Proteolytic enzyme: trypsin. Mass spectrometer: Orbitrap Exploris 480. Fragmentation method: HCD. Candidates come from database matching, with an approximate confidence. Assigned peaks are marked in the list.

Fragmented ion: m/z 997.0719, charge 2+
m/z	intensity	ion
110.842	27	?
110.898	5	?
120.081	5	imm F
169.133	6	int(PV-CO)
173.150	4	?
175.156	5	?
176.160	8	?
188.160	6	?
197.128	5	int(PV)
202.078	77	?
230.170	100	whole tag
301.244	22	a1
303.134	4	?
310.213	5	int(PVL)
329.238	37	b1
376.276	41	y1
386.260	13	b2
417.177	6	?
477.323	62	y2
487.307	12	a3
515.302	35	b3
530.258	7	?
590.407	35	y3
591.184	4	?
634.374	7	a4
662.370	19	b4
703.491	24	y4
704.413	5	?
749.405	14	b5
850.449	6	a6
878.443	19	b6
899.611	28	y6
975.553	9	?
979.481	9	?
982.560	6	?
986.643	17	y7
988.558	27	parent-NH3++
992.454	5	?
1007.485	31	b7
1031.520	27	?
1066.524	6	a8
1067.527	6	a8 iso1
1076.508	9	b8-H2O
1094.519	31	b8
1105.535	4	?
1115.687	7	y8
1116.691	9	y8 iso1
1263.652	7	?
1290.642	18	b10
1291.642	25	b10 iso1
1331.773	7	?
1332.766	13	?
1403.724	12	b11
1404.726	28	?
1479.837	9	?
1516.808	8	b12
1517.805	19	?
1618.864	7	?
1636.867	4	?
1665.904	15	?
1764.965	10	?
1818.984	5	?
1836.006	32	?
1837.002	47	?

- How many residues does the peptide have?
  Number of residues: 14.

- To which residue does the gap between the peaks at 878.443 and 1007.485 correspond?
  The step is 129.042; glutamate (E) has residue mass 129.043 and matches it.

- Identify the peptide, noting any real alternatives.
  1. (+229.16)-VGEFSEESPVLITK(+229.16) (confidence 90%)